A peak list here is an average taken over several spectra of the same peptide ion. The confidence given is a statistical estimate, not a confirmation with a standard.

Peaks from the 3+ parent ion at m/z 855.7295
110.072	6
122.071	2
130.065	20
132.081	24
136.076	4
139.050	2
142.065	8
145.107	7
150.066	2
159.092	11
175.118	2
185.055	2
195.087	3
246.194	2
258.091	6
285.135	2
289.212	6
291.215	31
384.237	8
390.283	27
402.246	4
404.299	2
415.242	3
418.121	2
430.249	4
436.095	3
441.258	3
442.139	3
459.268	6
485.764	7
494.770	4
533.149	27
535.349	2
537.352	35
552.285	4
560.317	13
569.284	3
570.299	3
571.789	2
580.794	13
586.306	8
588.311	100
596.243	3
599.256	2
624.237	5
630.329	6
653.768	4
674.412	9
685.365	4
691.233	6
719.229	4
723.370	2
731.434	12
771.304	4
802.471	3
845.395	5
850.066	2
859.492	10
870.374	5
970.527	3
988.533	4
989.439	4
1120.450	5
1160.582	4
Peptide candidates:
1) (itraq4)-VGTGEPC(cam)C(cam)DWVGDEGAGHFVK(itraq4) | 0.99
PTMs: an iTRAQ 4-plex tag on the N-terminus, carbamidomethylation on C7, carbamidomethylation on C8 and an iTRAQ 4-plex tag on K21 | Monoisotopic mass: 2564.1668 Da | Intensity explained: 77% | Bonds covered: 17 of 20 | Order taken from the database: V1-T3, C8-D9
Peaks accounted for:
110.072	6 = immonium H
122.071	2 = unknown
130.065	20 = unknown
132.081	24 = unknown
136.076	4 = unknown
139.050	2 = unknown
142.065	8 = unknown
145.107	7 = whole tag
150.066	2 = unknown
159.092	11 = immonium W
175.118	2 = unknown
185.055	2 = unknown
195.087	3 = int GH
246.194	2 = unknown
258.091	6 = int PC(cam)
285.135	2 = int HF
289.212	6 = unknown
291.215	31 = y1
384.237	8 = b3-18
390.283	27 = y2
402.246	4 = b3
404.299	2 = unknown
415.242	3 = unknown
418.121	2 = int PC(cam)C(cam)
430.249	4 = y7^2+
436.095	3 = int C(cam)C(cam)D
441.258	3 = b4-18
442.139	3 = unknown
459.268	6 = b4
485.764	7 = y8-18^2+
494.770	4 = y8^2+
533.149	27 = int PC(cam)C(cam)D
535.349	2 = unknown
537.352	35 = y3
552.285	4 = y9^2+
560.317	13 = a5
569.284	3 = unknown
570.299	3 = b5-18
571.789	2 = y10-18^2+
580.794	13 = y10^2+
586.306	8 = unknown
588.311	100 = b5
596.243	3 = unknown
599.256	2 = unknown
624.237	5 = unknown
630.329	6 = y11^2+
653.768	4 = unknown
674.412	9 = y4
685.365	4 = b6
691.233	6 = unknown
719.229	4 = int PC(cam)C(cam)DW
723.370	2 = y12^2+
731.434	12 = y5
771.304	4 = unknown
802.471	3 = y6
845.395	5 = b7
850.066	2 = unknown
859.492	10 = y7
870.374	5 = unknown
970.527	3 = y8-18
988.533	4 = y8
989.439	4 = y16^2+
1120.450	5 = b9
1160.582	4 = y10

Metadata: Sample from Plasmodium falciparum. Acquired with HCD fragmentation.